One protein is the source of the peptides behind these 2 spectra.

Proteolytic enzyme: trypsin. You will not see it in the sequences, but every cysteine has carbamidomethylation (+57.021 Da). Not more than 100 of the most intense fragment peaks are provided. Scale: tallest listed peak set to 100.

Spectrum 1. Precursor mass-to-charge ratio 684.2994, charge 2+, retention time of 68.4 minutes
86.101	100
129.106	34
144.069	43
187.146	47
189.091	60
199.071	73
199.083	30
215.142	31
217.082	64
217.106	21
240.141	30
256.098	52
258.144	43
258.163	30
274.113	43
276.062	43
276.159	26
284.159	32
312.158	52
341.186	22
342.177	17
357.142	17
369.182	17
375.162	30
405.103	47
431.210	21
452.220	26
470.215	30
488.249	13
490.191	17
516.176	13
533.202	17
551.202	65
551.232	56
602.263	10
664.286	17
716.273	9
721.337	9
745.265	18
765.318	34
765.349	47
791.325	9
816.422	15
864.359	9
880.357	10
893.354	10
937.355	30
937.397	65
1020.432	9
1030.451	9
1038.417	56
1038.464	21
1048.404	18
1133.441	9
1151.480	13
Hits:
1. DTLTGDTLCDEK, very strong
Annotation: 199.071 (b2-H2O+), 217.082 (b2+), 258.144 (y2-H2O+), 276.159 (y2+), 312.158 (b3-H2O+), 405.103 (CDE internal), 431.210 (b4+), 490.191 (DTLC internal), 533.202 (y4-H2O+), 551.202 (y4+), 664.286 (y5+), 765.349 (y6+), 880.357 (y7+), 937.397 (y8+), 1020.432 (y9-H2O+)

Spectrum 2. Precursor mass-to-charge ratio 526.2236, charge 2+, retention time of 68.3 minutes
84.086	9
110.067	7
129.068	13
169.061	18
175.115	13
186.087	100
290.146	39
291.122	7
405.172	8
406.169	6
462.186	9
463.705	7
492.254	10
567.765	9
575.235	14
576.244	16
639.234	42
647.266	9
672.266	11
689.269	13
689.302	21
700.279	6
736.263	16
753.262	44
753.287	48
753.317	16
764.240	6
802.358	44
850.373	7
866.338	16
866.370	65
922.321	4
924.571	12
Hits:
1. GQINSM(+15.99)DDR, very strong
Annotation: 169.061 (b2-NH3+), 186.087 (b2+), 290.146 (y2+), 405.172 (y3+), 639.234 (y5+), 736.263 (y6-NH3+), 753.287 (y6+), 866.370 (y7+)

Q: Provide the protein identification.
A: Elongation factor G (fusA, P56002, Helicobacter pylori).

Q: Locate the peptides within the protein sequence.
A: DTLTGDTLCDEK (382-393), GQINSMDDR (628-636).

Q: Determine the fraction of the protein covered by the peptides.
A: 21 of 692 amino acid residues (3%).